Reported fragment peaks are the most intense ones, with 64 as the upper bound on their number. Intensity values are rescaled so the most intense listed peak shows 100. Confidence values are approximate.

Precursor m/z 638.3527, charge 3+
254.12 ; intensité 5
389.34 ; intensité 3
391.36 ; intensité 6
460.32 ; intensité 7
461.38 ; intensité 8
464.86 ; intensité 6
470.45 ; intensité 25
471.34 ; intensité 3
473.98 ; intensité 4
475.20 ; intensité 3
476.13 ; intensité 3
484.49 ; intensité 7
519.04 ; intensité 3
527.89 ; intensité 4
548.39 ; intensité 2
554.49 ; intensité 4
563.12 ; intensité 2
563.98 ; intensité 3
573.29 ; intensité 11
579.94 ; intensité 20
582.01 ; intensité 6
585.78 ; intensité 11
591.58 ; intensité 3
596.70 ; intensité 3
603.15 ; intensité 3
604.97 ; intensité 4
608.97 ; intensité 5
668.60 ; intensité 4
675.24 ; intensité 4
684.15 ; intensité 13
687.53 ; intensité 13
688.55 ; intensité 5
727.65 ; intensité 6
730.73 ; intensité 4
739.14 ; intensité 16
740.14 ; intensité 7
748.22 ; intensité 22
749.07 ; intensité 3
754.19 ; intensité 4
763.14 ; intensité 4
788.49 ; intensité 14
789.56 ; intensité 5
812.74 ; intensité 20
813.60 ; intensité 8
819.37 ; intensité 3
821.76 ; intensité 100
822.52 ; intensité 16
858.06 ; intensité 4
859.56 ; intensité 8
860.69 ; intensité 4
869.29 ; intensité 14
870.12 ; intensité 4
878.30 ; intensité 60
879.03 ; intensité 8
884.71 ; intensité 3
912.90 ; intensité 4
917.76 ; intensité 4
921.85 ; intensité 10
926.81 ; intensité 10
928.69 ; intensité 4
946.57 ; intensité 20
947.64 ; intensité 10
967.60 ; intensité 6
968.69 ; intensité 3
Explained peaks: y3 +LEK (389.34), y4 +A (460.32), y5 +I (573.29), y6 +N (687.53), y7 +T (788.49), y8 +A (859.56), y9 +S (946.57), y9 2+ (473.98), y13 2+ (684.15), y14 2+ +Q (748.22), y15 2+ +F (821.76), y16 2+ +L (878.30), y16 3+ (585.78), y17 2+ +S (921.85), b9 (967.60), b9 2+ (484.49), b10 2+ +S (527.89), b15 2+ (763.14), y14-H2O 2+ (739.14), y6 iso1 (688.55), y7 iso1 (789.56), y8 iso1 (860.69), y9 iso1 (947.64), b9 iso1 (968.69)
Suggested sequence: ASLFQLHGISATNIALEK, secure, 99%
Formula: C86H141N23O26
Calculated mass: 1912.0418 Da
Error: -2.9 ppm
Matched intensity: 59%
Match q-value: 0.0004
Observed mass: 1912.036 Da
Peptide ends: one end was not made by the enzyme
Residues the ladder does not order: L6-I9, L16-K18

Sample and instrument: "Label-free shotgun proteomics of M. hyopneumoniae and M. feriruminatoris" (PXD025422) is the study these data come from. The study covers Mesomycoplasma hyopneumoniae 232 and Mycoplasma feriruminatoris. Sample details: strain: 232; material: cells; medium: Hayflick medium without glucose with 0.5% sodium pyruvate; time: 48 h growth. Cleavage enzyme: trypsin. Instrument = LTQ Orbitrap Velos; fragmentation = CID. Low-resolution MS/MS; allow 0.5 m/z on fragment masses.